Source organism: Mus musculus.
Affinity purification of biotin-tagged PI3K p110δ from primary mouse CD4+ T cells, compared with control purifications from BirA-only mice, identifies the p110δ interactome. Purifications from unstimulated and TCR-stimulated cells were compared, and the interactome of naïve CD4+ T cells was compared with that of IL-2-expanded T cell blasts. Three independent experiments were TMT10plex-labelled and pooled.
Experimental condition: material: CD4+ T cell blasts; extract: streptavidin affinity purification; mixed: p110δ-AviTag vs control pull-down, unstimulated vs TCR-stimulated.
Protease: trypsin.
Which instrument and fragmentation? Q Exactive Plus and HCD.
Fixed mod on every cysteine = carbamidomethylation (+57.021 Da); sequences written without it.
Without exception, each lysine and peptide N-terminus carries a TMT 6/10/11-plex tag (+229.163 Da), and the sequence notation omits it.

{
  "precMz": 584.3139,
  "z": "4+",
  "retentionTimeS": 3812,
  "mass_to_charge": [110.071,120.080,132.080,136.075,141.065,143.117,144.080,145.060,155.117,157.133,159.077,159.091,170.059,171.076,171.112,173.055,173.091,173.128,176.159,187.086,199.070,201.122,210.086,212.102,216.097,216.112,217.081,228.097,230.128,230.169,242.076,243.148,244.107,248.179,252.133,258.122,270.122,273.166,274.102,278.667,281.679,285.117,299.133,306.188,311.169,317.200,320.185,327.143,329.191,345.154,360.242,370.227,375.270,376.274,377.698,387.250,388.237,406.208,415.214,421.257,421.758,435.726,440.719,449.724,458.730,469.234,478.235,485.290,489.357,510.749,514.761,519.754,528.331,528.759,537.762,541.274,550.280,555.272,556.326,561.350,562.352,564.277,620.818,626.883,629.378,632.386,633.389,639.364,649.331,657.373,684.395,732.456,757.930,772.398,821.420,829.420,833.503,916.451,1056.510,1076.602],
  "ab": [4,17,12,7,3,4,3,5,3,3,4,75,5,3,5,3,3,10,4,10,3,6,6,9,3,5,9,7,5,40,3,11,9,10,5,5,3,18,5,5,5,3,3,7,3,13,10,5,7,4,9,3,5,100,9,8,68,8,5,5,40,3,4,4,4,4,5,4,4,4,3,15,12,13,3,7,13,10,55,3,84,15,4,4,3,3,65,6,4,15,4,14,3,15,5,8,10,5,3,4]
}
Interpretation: SAPATDGSGTALGWTVAWK, probability 0.99
PTMs: only the fixed ones
Formula: C100[13C]8H166N24[15N]2O31
Calculated mass: 2333.2421 Da
Cleavages seen: 14 of 18
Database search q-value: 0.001
Termini: one end was not made by the enzyme
Ions assigned:
GT-H2O internal 141.065
LG-CO internal 143.117
GS internal 145.060
GT internal 159.077
imm W 159.091
LG internal 171.112
DG internal 173.055
AT internal 173.091
TV-CO internal 173.128
TD-H2O internal 199.070
TV internal 201.122
GW-CO internal 216.112
TD internal 217.081
AW-CO internal 230.128
whole tag 230.169
GW internal 244.107
AW internal 258.122
y2-NH3(2+) 273.166
TDG internal 274.102
y2(2+) 281.679
b1 317.200
GWT-H2O internal 327.143
GWT internal 345.154
a2 360.242
b2-H2O 370.227
y1 376.274
b2 388.237
b3 485.290
a4 528.331
b4 556.326
y2 562.352
a5 629.378
y3 633.389
b5-H2O 639.364
b5 657.373
y4 732.456
b6 772.398
b7 829.420
y5 833.503
b8 916.451
b10-H2O 1056.510
y7 1076.602